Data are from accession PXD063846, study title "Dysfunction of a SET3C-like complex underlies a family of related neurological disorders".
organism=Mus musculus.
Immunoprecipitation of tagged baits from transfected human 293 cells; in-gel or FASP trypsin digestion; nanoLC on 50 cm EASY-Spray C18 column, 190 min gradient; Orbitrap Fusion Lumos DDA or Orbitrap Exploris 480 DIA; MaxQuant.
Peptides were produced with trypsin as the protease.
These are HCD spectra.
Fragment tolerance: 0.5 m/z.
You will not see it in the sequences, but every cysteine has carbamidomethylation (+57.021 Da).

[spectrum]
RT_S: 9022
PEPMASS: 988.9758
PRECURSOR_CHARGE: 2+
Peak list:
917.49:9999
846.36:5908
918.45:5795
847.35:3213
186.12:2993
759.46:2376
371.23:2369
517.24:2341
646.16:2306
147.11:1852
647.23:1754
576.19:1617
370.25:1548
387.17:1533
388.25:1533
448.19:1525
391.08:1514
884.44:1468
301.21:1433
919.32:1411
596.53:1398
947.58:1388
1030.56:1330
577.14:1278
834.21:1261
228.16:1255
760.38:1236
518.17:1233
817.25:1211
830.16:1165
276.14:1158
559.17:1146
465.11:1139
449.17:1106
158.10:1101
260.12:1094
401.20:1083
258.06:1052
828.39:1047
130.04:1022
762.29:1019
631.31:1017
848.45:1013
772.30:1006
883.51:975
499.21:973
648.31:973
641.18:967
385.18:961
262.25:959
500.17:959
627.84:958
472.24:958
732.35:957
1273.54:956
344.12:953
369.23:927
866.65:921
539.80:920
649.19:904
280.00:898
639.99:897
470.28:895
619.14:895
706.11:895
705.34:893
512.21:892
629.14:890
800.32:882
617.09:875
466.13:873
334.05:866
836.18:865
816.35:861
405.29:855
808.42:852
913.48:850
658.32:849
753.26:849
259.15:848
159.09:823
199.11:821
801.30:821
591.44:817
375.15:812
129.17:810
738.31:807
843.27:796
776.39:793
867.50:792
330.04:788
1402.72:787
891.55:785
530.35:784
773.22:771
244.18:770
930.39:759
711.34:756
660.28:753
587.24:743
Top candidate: NADM[Oxidation]QEELIASLEEQLK
Posterior probability: 99%
Chemical formula: C82H137N21O33S | Theoretical neutral mass: 1975.9408 Da | Precursor error: -1.9 ppm | Matched intensity: 43% | Bonds covered: 14 of 16 | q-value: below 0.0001 | Protein: Pogo transposable element with ZNF domain (Pogz, Q8BZH4) | Order not fixed by the main ion series: N1-A2, L12-E13
Assignments: y8 = 917.49, y7 = 846.36, y8+i = 918.45, y7+i = 847.35, b2 = 186.12, y6 = 759.46, y3-NH3 = 371.23, y4 = 517.24, y1 = 147.11, b5 = 576.19, y3-H2O = 370.25, y3 = 388.25, b4 = 448.19, b3 = 301.21, y9 = 1030.56, b7 = 834.21, y6+i = 760.38, b7-NH3 = 817.25, b5-NH3 = 559.17, a2 = 158.10, y2 = 260.12, y1-NH3 = 130.04, b6 = 705.34, b7-H2O = 816.35, b8-NH3 = 930.39